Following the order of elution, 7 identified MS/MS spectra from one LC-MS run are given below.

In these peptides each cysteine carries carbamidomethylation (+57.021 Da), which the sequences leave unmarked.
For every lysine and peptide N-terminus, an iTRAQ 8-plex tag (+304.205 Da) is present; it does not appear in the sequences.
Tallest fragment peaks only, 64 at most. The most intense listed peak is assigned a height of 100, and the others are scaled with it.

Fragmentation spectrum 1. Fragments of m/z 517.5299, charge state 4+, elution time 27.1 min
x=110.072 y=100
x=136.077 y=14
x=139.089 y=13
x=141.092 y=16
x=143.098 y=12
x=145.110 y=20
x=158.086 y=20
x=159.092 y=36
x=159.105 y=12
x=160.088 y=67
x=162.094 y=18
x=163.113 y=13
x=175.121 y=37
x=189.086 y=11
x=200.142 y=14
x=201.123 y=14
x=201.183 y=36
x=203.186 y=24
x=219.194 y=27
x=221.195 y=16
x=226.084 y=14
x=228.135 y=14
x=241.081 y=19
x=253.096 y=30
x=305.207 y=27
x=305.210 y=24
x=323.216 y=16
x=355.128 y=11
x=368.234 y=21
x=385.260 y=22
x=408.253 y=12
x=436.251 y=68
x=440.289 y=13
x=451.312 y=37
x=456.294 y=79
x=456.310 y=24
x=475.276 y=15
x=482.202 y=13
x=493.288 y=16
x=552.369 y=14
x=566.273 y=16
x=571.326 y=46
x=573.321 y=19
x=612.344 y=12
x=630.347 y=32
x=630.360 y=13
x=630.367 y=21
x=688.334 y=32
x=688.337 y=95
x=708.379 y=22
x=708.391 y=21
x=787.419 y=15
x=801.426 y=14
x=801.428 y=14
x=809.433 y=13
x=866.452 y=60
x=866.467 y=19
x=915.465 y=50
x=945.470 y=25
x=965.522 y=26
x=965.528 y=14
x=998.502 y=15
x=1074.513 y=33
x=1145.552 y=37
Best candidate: TSHWEEAIQETK
Assignment confidence: high
Could also be: none in contention
Calculated monoisotopic mass: 2066.0894 Da
Bond coverage: 7 of 11
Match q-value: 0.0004
Protein: N-acylneuraminate-9-phosphatase (Nanp, Q9CPT3)
Peak annotations:
x=110.072 y=100 imm(H)
x=136.077 y=14 n/a
x=139.089 y=13 n/a
x=141.092 y=16 n/a
x=143.098 y=12 n/a
x=145.110 y=20 n/a
x=158.086 y=20 n/a
x=159.092 y=36 imm(W)
x=159.105 y=12 n/a
x=160.088 y=67 n/a
x=162.094 y=18 n/a
x=163.113 y=13 n/a
x=175.121 y=37 n/a
x=189.086 y=11 n/a
x=200.142 y=14 n/a
x=201.123 y=14 n/a
x=201.183 y=36 n/a
x=203.186 y=24 n/a
x=219.194 y=27 n/a
x=221.195 y=16 n/a
x=226.084 y=14 n/a
x=228.135 y=14 n/a
x=241.081 y=19 n/a
x=253.096 y=30 n/a
x=305.207 y=27 n/a
x=305.210 y=24 tag ion
x=323.216 y=16 n/a
x=355.128 y=11 n/a
x=368.234 y=21 n/a
x=385.260 y=22 n/a
x=408.253 y=12 n/a
x=436.251 y=68 n/a
x=440.289 y=13 n/a
x=451.312 y=37 y1
x=456.294 y=79 n/a
x=456.310 y=24 n/a
x=475.276 y=15 b2-H2O
x=482.202 y=13 n/a
x=493.288 y=16 b2
x=552.369 y=14 y2
x=566.273 y=16 n/a
x=571.326 y=46 n/a
x=573.321 y=19 n/a
x=612.344 y=12 b3-H2O
x=630.347 y=32 b3
x=630.360 y=13 n/a
x=630.367 y=21 n/a
x=688.334 y=32 n/a
x=688.337 y=95 n/a
x=708.379 y=22 n/a
x=708.391 y=21 n/a
x=787.419 y=15 n/a
x=801.426 y=14 n/a
x=801.428 y=14 n/a
x=809.433 y=13 n/a
x=866.452 y=60 n/a
x=866.467 y=19 n/a
x=915.465 y=50 n/a
x=945.470 y=25 b5
x=965.522 y=26 n/a
x=965.528 y=14 n/a
x=998.502 y=15 n/a
x=1074.513 y=33 b6
x=1145.552 y=37 b7

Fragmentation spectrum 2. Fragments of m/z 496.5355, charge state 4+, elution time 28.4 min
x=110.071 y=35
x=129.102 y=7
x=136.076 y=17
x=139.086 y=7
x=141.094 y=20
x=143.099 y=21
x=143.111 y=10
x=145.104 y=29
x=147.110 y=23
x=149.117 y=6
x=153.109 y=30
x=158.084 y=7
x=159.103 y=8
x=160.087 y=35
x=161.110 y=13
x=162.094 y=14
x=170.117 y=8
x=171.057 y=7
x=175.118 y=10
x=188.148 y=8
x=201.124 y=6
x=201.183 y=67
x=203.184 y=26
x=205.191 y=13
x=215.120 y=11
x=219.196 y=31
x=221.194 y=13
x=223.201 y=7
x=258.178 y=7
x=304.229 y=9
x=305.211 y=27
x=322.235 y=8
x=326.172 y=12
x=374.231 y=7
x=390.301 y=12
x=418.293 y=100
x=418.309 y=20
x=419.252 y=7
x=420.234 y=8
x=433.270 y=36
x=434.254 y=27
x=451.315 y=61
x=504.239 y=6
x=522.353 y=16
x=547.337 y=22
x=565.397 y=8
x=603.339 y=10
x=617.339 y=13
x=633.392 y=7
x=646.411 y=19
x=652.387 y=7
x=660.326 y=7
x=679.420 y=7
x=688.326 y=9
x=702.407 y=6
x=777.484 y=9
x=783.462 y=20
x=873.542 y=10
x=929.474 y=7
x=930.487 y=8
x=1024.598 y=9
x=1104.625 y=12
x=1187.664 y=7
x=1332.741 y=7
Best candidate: QISSLRDEVEAK
Assignment confidence: fairly high
Could also be: none in contention
Calculated monoisotopic mass: 1982.1258 Da
Bond coverage: 7 of 11
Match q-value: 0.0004
Protein: Kinesin-1 heavy chain (Kif5b, Q61768)
Peak annotations:
x=110.071 y=35 n/a
x=129.102 y=7 n/a
x=136.076 y=17 n/a
x=139.086 y=7 n/a
x=141.094 y=20 n/a
x=143.099 y=21 n/a
x=143.111 y=10 n/a
x=145.104 y=29 n/a
x=147.110 y=23 n/a
x=149.117 y=6 n/a
x=153.109 y=30 n/a
x=158.084 y=7 n/a
x=159.103 y=8 n/a
x=160.087 y=35 n/a
x=161.110 y=13 n/a
x=162.094 y=14 n/a
x=170.117 y=8 n/a
x=171.057 y=7 n/a
x=175.118 y=10 n/a
x=188.148 y=8 n/a
x=201.124 y=6 n/a
x=201.183 y=67 n/a
x=203.184 y=26 n/a
x=205.191 y=13 n/a
x=215.120 y=11 n/a
x=219.196 y=31 n/a
x=221.194 y=13 n/a
x=223.201 y=7 n/a
x=258.178 y=7 n/a
x=304.229 y=9 n/a
x=305.211 y=27 tag ion
x=322.235 y=8 n/a
x=326.172 y=12 n/a
x=374.231 y=7 n/a
x=390.301 y=12 n/a
x=418.293 y=100 n/a
x=418.309 y=20 n/a
x=419.252 y=7 n/a
x=420.234 y=8 n/a
x=433.270 y=36 b1
x=434.254 y=27 n/a
x=451.315 y=61 y1
x=504.239 y=6 n/a
x=522.353 y=16 y2
x=547.337 y=22 n/a
x=565.397 y=8 n/a
x=603.339 y=10 n/a
x=617.339 y=13 b8++
x=633.392 y=7 b3
x=646.411 y=19 n/a
x=652.387 y=7 n/a
x=660.326 y=7 n/a
x=679.420 y=7 n/a
x=688.326 y=9 n/a
x=702.407 y=6 b4-H2O
x=777.484 y=9 n/a
x=783.462 y=20 n/a
x=873.542 y=10 n/a
x=929.474 y=7 n/a
x=930.487 y=8 n/a
x=1024.598 y=9 n/a
x=1104.625 y=12 b7
x=1187.664 y=7 n/a
x=1332.741 y=7 b9

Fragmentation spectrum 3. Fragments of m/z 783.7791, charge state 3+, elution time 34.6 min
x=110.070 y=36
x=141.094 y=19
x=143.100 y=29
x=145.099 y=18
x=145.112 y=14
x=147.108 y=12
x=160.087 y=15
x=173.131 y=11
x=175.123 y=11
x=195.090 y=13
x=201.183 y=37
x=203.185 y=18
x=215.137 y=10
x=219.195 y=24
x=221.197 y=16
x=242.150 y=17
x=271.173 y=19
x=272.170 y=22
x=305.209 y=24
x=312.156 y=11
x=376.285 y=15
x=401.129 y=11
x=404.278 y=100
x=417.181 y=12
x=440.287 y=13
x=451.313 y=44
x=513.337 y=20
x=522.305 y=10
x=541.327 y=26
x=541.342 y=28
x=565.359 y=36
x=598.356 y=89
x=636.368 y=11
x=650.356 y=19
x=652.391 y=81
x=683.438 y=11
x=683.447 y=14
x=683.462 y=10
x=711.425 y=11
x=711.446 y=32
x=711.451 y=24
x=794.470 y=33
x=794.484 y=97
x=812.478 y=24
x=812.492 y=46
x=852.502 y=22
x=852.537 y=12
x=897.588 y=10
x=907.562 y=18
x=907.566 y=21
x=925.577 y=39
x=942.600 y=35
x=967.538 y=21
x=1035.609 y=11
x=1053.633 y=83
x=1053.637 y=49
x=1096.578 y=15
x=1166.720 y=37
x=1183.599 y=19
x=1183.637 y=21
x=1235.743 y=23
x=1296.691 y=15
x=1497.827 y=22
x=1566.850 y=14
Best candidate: VHGLTLQISEDSLSNK
Assignment confidence: high
Could also be: none in contention
Calculated monoisotopic mass: 2348.3161 Da
Bond coverage: 14 of 15
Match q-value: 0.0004
Protein: Monofunctional C1-tetrahydrofolate synthase, mitochondrial (Mthfd1l, Q3V3R1)
Peak annotations:
x=110.070 y=36 imm(H)
x=141.094 y=19 n/a
x=143.100 y=29 n/a
x=145.099 y=18 n/a
x=145.112 y=14 n/a
x=147.108 y=12 n/a
x=160.087 y=15 n/a
x=173.131 y=11 n/a
x=175.123 y=11 n/a
x=195.090 y=13 n/a
x=201.183 y=37 n/a
x=203.185 y=18 n/a
x=215.137 y=10 internal LT
x=219.195 y=24 n/a
x=221.197 y=16 n/a
x=242.150 y=17 internal LQ
x=271.173 y=19 b2++
x=272.170 y=22 n/a
x=305.209 y=24 n/a
x=312.156 y=11 n/a
x=376.285 y=15 a1
x=401.129 y=11 n/a
x=404.278 y=100 b1
x=417.181 y=12 n/a
x=440.287 y=13 n/a
x=451.313 y=44 y1
x=513.337 y=20 a2
x=522.305 y=10 n/a
x=541.327 y=26 n/a
x=541.342 y=28 b2
x=565.359 y=36 y2
x=598.356 y=89 b3
x=636.368 y=11 n/a
x=650.356 y=19 n/a
x=652.391 y=81 y3
x=683.438 y=11 n/a
x=683.447 y=14 a4
x=683.462 y=10 n/a
x=711.425 y=11 n/a
x=711.446 y=32 b4
x=711.451 y=24 n/a
x=794.470 y=33 n/a
x=794.484 y=97 b5-H2O
x=812.478 y=24 n/a
x=812.492 y=46 b5
x=852.502 y=22 y5
x=852.537 y=12 n/a
x=897.588 y=10 n/a
x=907.562 y=18 n/a
x=907.566 y=21 b6-H2O
x=925.577 y=39 b6
x=942.600 y=35 n/a
x=967.538 y=21 y6
x=1035.609 y=11 b7-H2O
x=1053.633 y=83 n/a
x=1053.637 y=49 b7
x=1096.578 y=15 y7
x=1166.720 y=37 b8
x=1183.599 y=19 y8
x=1183.637 y=21 n/a
x=1235.743 y=23 b9-H2O
x=1296.691 y=15 y9
x=1497.827 y=22 b11
x=1566.850 y=14 b12-H2O

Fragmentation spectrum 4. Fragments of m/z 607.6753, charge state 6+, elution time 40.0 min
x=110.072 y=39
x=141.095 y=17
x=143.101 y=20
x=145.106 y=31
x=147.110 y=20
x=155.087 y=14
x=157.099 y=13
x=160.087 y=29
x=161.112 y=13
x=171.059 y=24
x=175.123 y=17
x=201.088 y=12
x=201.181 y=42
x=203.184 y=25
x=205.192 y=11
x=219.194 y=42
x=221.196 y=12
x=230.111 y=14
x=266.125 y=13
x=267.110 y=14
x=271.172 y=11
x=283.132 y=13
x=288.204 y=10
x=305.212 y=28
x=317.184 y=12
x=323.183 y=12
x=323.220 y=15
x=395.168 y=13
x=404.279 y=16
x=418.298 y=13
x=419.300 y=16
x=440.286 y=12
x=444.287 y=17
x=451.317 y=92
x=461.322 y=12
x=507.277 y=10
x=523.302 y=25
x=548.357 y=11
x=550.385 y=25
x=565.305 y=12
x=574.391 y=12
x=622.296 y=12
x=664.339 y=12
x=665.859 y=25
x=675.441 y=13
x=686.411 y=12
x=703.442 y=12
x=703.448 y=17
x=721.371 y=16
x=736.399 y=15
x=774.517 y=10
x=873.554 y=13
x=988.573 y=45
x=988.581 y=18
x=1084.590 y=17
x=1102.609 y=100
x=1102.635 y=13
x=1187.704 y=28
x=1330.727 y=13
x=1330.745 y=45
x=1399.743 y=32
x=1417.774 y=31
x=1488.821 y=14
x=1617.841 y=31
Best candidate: RLEVADGGLDSAELATQLGVEHQAVVGAVK
Assignment confidence: fairly high
Could also be: none in contention
Calculated monoisotopic mass: 3640.0045 Da
Bond coverage: 13 of 29
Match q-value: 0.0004
Peak annotations:
x=110.072 y=39 imm(H)
x=141.095 y=17 n/a
x=143.101 y=20 n/a
x=145.106 y=31 n/a
x=147.110 y=20 n/a
x=155.087 y=14 n/a
x=157.099 y=13 n/a
x=160.087 y=29 n/a
x=161.112 y=13 n/a
x=171.059 y=24 n/a
x=175.123 y=17 n/a
x=201.088 y=12 internal AE
x=201.181 y=42 n/a
x=203.184 y=25 n/a
x=205.192 y=11 n/a
x=219.194 y=42 n/a
x=221.196 y=12 n/a
x=230.111 y=14 n/a
x=266.125 y=13 internal HQ
x=267.110 y=14 internal EH
x=271.172 y=11 n/a
x=283.132 y=13 n/a
x=288.204 y=10 n/a
x=305.212 y=28 tag ion
x=317.184 y=12 n/a
x=323.183 y=12 n/a
x=323.220 y=15 n/a
x=395.168 y=13 internal EHQ
x=404.279 y=16 n/a
x=418.298 y=13 n/a
x=419.300 y=16 n/a
x=440.286 y=12 n/a
x=444.287 y=17 n/a
x=451.317 y=92 y1
x=461.322 y=12 b1
x=507.277 y=10 n/a
x=523.302 y=25 b7++
x=548.357 y=11 n/a
x=550.385 y=25 y2
x=565.305 y=12 n/a
x=574.391 y=12 b2
x=622.296 y=12 n/a
x=664.339 y=12 n/a
x=665.859 y=25 b10++
x=675.441 y=13 a3
x=686.411 y=12 b3-NH3
x=703.442 y=12 b3
x=703.448 y=17 n/a
x=721.371 y=16 n/a
x=736.399 y=15 b12-NH3++
x=774.517 y=10 n/a
x=873.554 y=13 b5
x=988.573 y=45 b6
x=988.581 y=18 n/a
x=1084.590 y=17 b8-H2O
x=1102.609 y=100 b8
x=1102.635 y=13 n/a
x=1187.704 y=28 n/a
x=1330.727 y=13 b10
x=1330.745 y=45 n/a
x=1399.743 y=32 b11-H2O
x=1417.774 y=31 b11
x=1488.821 y=14 b12
x=1617.841 y=31 b13

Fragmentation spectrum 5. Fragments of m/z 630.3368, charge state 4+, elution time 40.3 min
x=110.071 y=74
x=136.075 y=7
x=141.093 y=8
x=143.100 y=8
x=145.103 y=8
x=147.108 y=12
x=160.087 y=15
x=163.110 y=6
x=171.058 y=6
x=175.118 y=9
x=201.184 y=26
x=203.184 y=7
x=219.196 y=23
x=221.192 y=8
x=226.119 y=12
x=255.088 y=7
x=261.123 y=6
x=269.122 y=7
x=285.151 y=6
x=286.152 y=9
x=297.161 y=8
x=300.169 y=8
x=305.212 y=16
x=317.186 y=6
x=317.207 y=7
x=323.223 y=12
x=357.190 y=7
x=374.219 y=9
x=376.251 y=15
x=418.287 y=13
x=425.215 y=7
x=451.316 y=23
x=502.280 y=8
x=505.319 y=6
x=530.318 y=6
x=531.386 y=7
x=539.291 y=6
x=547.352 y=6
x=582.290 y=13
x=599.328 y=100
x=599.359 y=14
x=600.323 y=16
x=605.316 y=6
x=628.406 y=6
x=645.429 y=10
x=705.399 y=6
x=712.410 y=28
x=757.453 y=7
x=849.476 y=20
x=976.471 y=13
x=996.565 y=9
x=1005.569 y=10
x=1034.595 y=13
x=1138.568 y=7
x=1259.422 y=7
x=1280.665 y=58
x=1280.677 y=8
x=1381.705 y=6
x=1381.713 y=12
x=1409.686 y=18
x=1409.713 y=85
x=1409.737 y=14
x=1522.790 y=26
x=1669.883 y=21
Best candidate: ALREPYMDEIFHLPQAQR
Assignment confidence: high
Could also be: none in contention
Calculated monoisotopic mass: 2517.3105 Da
Bond coverage: 13 of 17
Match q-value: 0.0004
Peak annotations:
x=110.071 y=74 imm(H)
x=136.075 y=7 imm(Y)
x=141.093 y=8 n/a
x=143.100 y=8 n/a
x=145.103 y=8 n/a
x=147.108 y=12 n/a
x=160.087 y=15 n/a
x=163.110 y=6 n/a
x=171.058 y=6 n/a
x=175.118 y=9 y1
x=201.184 y=26 n/a
x=203.184 y=7 n/a
x=219.196 y=23 n/a
x=221.192 y=8 n/a
x=226.119 y=12 internal PQ
x=255.088 y=7 n/a
x=261.123 y=6 internal PY
x=269.122 y=7 n/a
x=285.151 y=6 n/a
x=286.152 y=9 y2-NH3
x=297.161 y=8 n/a
x=300.169 y=8 y5++
x=305.212 y=16 tag ion
x=317.186 y=6 n/a
x=317.207 y=7 n/a
x=323.223 y=12 b3++
x=357.190 y=7 y3-NH3
x=374.219 y=9 y3
x=376.251 y=15 b1
x=418.287 y=13 n/a
x=425.215 y=7 internal PQAQ
x=451.316 y=23 n/a
x=502.280 y=8 y4
x=505.319 y=6 n/a
x=530.318 y=6 n/a
x=531.386 y=7 n/a
x=539.291 y=6 n/a
x=547.352 y=6 n/a
x=582.290 y=13 y14+++
x=599.328 y=100 y5
x=599.359 y=14 n/a
x=600.323 y=16 n/a
x=605.316 y=6 n/a
x=628.406 y=6 b3-NH3
x=645.429 y=10 b3
x=705.399 y=6 n/a
x=712.410 y=28 y6
x=757.453 y=7 b4-NH3
x=849.476 y=20 y7
x=976.471 y=13 n/a
x=996.565 y=9 n/a
x=1005.569 y=10 n/a
x=1034.595 y=13 b6
x=1138.568 y=7 n/a
x=1259.422 y=7 n/a
x=1280.665 y=58 b8
x=1280.677 y=8 n/a
x=1381.705 y=6 n/a
x=1381.713 y=12 a9
x=1409.686 y=18 n/a
x=1409.713 y=85 b9
x=1409.737 y=14 n/a
x=1522.790 y=26 b10
x=1669.883 y=21 b11

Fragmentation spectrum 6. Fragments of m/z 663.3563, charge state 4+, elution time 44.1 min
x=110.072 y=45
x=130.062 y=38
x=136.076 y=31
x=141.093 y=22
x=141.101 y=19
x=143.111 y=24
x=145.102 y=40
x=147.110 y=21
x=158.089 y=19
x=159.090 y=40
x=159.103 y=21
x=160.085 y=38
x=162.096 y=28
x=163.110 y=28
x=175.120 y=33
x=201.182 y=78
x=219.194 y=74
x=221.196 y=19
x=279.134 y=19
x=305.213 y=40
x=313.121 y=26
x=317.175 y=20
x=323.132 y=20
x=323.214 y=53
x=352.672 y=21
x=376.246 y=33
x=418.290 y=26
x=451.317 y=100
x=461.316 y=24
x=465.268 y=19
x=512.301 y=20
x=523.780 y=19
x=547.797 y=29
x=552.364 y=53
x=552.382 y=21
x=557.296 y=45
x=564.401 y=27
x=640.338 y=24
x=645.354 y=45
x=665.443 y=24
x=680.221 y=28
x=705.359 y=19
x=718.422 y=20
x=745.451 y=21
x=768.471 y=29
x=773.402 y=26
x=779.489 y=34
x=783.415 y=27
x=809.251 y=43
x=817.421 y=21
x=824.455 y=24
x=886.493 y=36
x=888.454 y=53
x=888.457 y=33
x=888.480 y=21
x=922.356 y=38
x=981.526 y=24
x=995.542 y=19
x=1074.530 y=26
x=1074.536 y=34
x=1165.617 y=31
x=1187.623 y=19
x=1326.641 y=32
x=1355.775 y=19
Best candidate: HDM(+15.99)LAWINESLQLNLTK
Assignment confidence: fairly high
Could also be: none in contention
Calculated monoisotopic mass: 2649.4410 Da
Bond coverage: 10 of 16
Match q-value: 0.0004
Protein: Microtubule-associated protein RP/EB family member 1 (Mapre1, Q61166)
Peak annotations:
x=110.072 y=45 imm(H)
x=130.062 y=38 n/a
x=136.076 y=31 n/a
x=141.093 y=22 n/a
x=141.101 y=19 n/a
x=143.111 y=24 n/a
x=145.102 y=40 n/a
x=147.110 y=21 n/a
x=158.089 y=19 n/a
x=159.090 y=40 imm(W)
x=159.103 y=21 n/a
x=160.085 y=38 n/a
x=162.096 y=28 n/a
x=163.110 y=28 n/a
x=175.120 y=33 n/a
x=201.182 y=78 n/a
x=219.194 y=74 n/a
x=221.196 y=19 n/a
x=279.134 y=19 n/a
x=305.213 y=40 tag ion
x=313.121 y=26 n/a
x=317.175 y=20 n/a
x=323.132 y=20 n/a
x=323.214 y=53 n/a
x=352.672 y=21 b3++
x=376.246 y=33 n/a
x=418.290 y=26 n/a
x=451.317 y=100 y1
x=461.316 y=24 n/a
x=465.268 y=19 n/a
x=512.301 y=20 n/a
x=523.780 y=19 n/a
x=547.797 y=29 n/a
x=552.364 y=53 y2
x=552.382 y=21 n/a
x=557.296 y=45 b2
x=564.401 y=27 n/a
x=640.338 y=24 b3-CH4SO
x=645.354 y=45 n/a
x=665.443 y=24 y3
x=680.221 y=28 n/a
x=705.359 y=19 n/a
x=718.422 y=20 n/a
x=745.451 y=21 n/a
x=768.471 y=29 n/a
x=773.402 y=26 n/a
x=779.489 y=34 y4
x=783.415 y=27 n/a
x=809.251 y=43 n/a
x=817.421 y=21 b4
x=824.455 y=24 b5-CH4SO
x=886.493 y=36 n/a
x=888.454 y=53 b5
x=888.457 y=33 n/a
x=888.480 y=21 n/a
x=922.356 y=38 n/a
x=981.526 y=24 n/a
x=995.542 y=19 n/a
x=1074.530 y=26 n/a
x=1074.536 y=34 b6
x=1165.617 y=31 n/a
x=1187.623 y=19 b7
x=1326.641 y=32 n/a
x=1355.775 y=19 n/a

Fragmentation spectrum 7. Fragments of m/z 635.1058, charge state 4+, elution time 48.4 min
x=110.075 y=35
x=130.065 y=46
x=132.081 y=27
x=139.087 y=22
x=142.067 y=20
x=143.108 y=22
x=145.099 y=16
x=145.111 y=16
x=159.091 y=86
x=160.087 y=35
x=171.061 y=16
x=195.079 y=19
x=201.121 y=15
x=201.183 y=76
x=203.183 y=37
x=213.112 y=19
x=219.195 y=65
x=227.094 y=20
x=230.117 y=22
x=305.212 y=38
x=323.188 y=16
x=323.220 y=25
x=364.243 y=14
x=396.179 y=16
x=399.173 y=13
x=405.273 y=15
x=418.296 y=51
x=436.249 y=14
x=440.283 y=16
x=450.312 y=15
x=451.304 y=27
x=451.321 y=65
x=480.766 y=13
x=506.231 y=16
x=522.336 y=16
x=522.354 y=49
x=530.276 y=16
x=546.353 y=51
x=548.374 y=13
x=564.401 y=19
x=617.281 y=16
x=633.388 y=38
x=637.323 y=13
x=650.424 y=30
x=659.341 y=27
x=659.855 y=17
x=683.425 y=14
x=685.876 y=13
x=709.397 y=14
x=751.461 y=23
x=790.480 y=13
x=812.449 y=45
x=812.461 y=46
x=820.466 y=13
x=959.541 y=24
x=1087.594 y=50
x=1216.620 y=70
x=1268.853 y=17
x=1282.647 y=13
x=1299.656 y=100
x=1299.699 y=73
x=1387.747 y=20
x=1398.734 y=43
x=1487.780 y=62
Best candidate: IQHEFQETVALWTQAK
Assignment confidence: high
Could also be: none in contention
Calculated monoisotopic mass: 2536.3899 Da
Bond coverage: 13 of 15
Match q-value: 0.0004
Protein: Ectopic P granules protein 5 homolog (Epg5, Q80TA9)
Peak annotations:
x=110.075 y=35 n/a
x=130.065 y=46 n/a
x=132.081 y=27 n/a
x=139.087 y=22 n/a
x=142.067 y=20 n/a
x=143.108 y=22 n/a
x=145.099 y=16 n/a
x=145.111 y=16 n/a
x=159.091 y=86 imm(W)
x=160.087 y=35 n/a
x=171.061 y=16 n/a
x=195.079 y=19 n/a
x=201.121 y=15 internal TV
x=201.183 y=76 n/a
x=203.183 y=37 n/a
x=213.112 y=19 n/a
x=219.195 y=65 n/a
x=227.094 y=20 n/a
x=230.117 y=22 n/a
x=305.212 y=38 tag ion
x=323.188 y=16 n/a
x=323.220 y=25 n/a
x=364.243 y=14 n/a
x=396.179 y=16 n/a
x=399.173 y=13 n/a
x=405.273 y=15 n/a
x=418.296 y=51 b1
x=436.249 y=14 n/a
x=440.283 y=16 n/a
x=450.312 y=15 n/a
x=451.304 y=27 n/a
x=451.321 y=65 y1
x=480.766 y=13 n/a
x=506.231 y=16 n/a
x=522.336 y=16 n/a
x=522.354 y=49 y2
x=530.276 y=16 n/a
x=546.353 y=51 b2
x=548.374 y=13 n/a
x=564.401 y=19 n/a
x=617.281 y=16 n/a
x=633.388 y=38 y3-NH3
x=637.323 y=13 n/a
x=650.424 y=30 y3
x=659.341 y=27 b8++
x=659.855 y=17 n/a
x=683.425 y=14 b3
x=685.876 y=13 n/a
x=709.397 y=14 n/a
x=751.461 y=23 y4
x=790.480 y=13 n/a
x=812.449 y=45 n/a
x=812.461 y=46 b4
x=820.466 y=13 n/a
x=959.541 y=24 b5
x=1087.594 y=50 b6
x=1216.620 y=70 b7
x=1268.853 y=17 n/a
x=1282.647 y=13 n/a
x=1299.656 y=100 b8-H2O
x=1299.699 y=73 n/a
x=1387.747 y=20 n/a
x=1398.734 y=43 b9-H2O
x=1487.780 y=62 b10

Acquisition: Organism: Mus musculus. An isogenic pair of normal and Ras-transformed NIH-3T3 mouse fibroblasts was used to test how three chemically different Hsp90 inhibitors (geldanamycin, PU-H71, pochoxime A) change the proteome, and whether transformed cells are more sensitive. Cells were treated at IC25 doses or with DMSO for 24 h, and the eight conditions were multiplexed with iTRAQ 8-plex in three biological experiments, each fractionated before LC-MS/MS. Recorded for this sample: material: cultured fibroblast cells; time: 24 h treatment; medium: DMEM with 10% fetal bovine serum; mixed in run: normal NIH-3T3 and Ras-transformed NIH-3T3 cells treated with vehicle (DMSO), geldanamycin, PU-H71 or pochoxime A. Proteins were proteolysed with trypsin. Acquired on TripleTOF 5600.